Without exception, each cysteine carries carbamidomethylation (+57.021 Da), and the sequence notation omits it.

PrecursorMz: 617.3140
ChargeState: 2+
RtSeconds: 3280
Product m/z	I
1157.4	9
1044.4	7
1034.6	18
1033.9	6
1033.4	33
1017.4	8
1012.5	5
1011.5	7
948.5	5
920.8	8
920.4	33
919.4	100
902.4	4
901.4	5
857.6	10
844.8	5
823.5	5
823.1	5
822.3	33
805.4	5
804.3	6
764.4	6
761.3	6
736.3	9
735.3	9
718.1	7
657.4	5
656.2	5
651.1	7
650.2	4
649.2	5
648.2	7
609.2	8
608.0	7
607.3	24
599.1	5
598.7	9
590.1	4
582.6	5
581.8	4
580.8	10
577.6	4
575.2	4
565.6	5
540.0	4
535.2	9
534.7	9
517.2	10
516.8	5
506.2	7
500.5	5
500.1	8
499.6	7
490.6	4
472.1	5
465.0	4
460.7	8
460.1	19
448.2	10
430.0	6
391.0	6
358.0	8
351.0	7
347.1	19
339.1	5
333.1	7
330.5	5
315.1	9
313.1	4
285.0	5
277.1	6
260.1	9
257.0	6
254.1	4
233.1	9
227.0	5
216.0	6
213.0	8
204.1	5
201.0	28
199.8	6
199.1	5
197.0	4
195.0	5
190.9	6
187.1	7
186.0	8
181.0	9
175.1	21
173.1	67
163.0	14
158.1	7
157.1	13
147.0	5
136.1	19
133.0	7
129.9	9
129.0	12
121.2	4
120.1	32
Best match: SLNPSQFLGDR
Conf.: 0.99
Next best: none
Chemical formula: C53H84N16O18
Theoretical neutral mass: 1232.6149 Da
Mass error: -1.2 ppm
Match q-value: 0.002
Observed mass: 1232.613 Da
Termini: one end was not made by the enzyme
Stretches of unproven order: S1-L2, F7-L8, G9-D10
Fragment assignments: y1+ +R (175.1) | y3+ +GD (347.1) | y5+ +FL (607.3) | y6+ +Q (735.3) | y7+ +S (822.3) | y8+ +P (919.4) | y9+ +N (1033.4) | y9++ (517.2) | b2+ +SL (201.0) | b3+ +N (315.1) | y1-H2O+ (157.1) | y7-H2O+ (804.3) | y8-H2O+ (901.4) | b6-H2O+ (609.2) | a2+ (173.1) | y4+ or y8++ (460.1) | imm(F) (120.1) | y8+ isotope (920.4)

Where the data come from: The protein sample was treated with trypsin for digestion. Peptides were fragmented with HCD. Low-resolution MS/MS; allow 0.5 m/z on fragment masses.